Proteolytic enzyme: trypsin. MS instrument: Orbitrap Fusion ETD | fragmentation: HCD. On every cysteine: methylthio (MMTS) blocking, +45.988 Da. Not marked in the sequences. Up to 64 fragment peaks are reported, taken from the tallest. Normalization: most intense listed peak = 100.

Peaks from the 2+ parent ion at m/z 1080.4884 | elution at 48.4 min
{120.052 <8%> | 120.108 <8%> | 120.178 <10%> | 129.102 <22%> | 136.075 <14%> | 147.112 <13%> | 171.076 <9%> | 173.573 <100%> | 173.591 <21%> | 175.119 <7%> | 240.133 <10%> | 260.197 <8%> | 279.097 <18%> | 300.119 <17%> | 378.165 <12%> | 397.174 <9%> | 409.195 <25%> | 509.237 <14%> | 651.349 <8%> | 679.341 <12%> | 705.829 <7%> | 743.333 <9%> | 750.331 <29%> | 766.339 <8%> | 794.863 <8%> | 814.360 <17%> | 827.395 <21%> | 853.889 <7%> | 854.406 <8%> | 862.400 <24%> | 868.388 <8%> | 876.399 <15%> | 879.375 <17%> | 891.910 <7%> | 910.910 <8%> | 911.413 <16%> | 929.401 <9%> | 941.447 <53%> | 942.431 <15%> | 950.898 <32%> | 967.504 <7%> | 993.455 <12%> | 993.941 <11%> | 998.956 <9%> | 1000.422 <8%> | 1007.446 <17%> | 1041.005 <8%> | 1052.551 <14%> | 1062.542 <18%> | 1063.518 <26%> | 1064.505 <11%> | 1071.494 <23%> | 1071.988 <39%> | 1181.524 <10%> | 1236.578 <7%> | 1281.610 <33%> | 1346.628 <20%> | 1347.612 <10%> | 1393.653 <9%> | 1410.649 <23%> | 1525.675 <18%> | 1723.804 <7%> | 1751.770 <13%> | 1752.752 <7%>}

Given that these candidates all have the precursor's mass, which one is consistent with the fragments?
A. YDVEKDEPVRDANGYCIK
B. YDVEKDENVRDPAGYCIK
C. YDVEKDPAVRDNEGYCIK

Best fit: A
The matched b and y ions number 23 for A, 20 for B and 18 for C.

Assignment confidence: 0.99
Fragment assignments:
m/z 147.112: y1
m/z 260.197: y2
m/z 409.195: y3
m/z 743.333: y6
m/z 814.360: y7
m/z 1281.610: y11
m/z 1410.649: y12
m/z 705.829: y12²⁺
m/z 1525.675: y13
m/z 827.395: y14²⁺
m/z 891.910: y15²⁺
m/z 941.447: y16²⁺
m/z 998.956: y17²⁺
m/z 279.097: b2
m/z 378.165: b3
m/z 750.331: b6
m/z 879.375: b7
m/z 1346.628: b11
m/z 794.863: b14²⁺
m/z 1751.770: b15
m/z 876.399: b15²⁺
m/z 950.898: b16²⁺
m/z 1007.446: b17²⁺
m/z 129.102: y1-H2O
m/z 1723.804: a15
m/z 1071.494: p-H2O²⁺
m/z 1071.988: p-NH3²⁺
m/z 136.075: immonium Y